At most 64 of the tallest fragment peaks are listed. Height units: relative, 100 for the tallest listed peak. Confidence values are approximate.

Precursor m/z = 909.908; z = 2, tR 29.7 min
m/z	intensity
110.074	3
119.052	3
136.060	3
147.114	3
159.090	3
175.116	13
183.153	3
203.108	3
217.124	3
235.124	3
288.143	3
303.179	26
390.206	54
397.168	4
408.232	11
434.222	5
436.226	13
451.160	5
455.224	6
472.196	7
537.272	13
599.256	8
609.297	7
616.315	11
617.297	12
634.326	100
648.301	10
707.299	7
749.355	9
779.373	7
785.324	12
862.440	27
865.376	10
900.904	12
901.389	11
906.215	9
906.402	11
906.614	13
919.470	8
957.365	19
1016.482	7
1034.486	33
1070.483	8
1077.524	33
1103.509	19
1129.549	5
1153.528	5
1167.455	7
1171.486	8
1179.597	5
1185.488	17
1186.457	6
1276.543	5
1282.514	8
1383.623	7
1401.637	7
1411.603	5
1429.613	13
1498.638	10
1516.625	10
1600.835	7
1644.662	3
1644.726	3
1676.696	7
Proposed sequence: AAVGHPDTLGDC(triox)PFSQR
P(correct): 90%
Lower-ranked matches: none
Modified residues: trioxidation on C12
Formula: C75H115N23O28S
Theoretical neutral mass: 1817.8003 Da
Matched intensity: 69%
Backbone bonds with an ion: 12 of 16
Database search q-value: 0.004
Observed mass: 1817.801 Da
What each peak is:
110.074	3	imm. H
119.052	3	?
136.060	3	?
147.114	3	?
159.090	3	?
175.116	13	y1
183.153	3	?
203.108	3	?
217.124	3	?
235.124	3	?
288.143	3	?
303.179	26	y2
390.206	54	y3
397.168	4	?
408.232	11	a5
434.222	5	?
436.226	13	b5
451.160	5	?
455.224	6	?
472.196	7	?
537.272	13	y4
599.256	8	?
609.297	7	?
616.315	11	y5-H2O
617.297	12	y5-NH3
634.326	100	y5
648.301	10	b7
707.299	7	?
749.355	9	b8
779.373	7	?
785.324	12	y6
862.440	27	b9
865.376	10	y16-H2O++
900.904	12	precursor-H2O++
901.389	11	precursor-NH3++
906.215	9	?
906.402	11	?
906.614	13	?
919.470	8	b10
957.365	19	y8
1016.482	7	b11-H2O
1034.486	33	b11
1070.483	8	?
1077.524	33	?
1103.509	19	?
1129.549	5	?
1153.528	5	?
1167.455	7	b12-H2O
1171.486	8	y10
1179.597	5	?
1185.488	17	b12
1186.457	6	?
1276.543	5	?
1282.514	8	b13
1383.623	7	?
1401.637	7	?
1411.603	5	b14-H2O
1429.613	13	b14
1498.638	10	b15-H2O
1516.625	10	b15
1600.835	7	?
1644.662	3	?
1644.726	3	b16
1676.696	7	y15

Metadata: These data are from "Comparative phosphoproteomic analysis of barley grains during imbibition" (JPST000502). Conditions of this sample: organism: Hordeum vulgare; strain: Golden Promise; material: embryo; extract: phosphopeptide enrichment (HAMMOC, titania). Protease for the digest: trypsin. Instrument | TripleTOF 5600.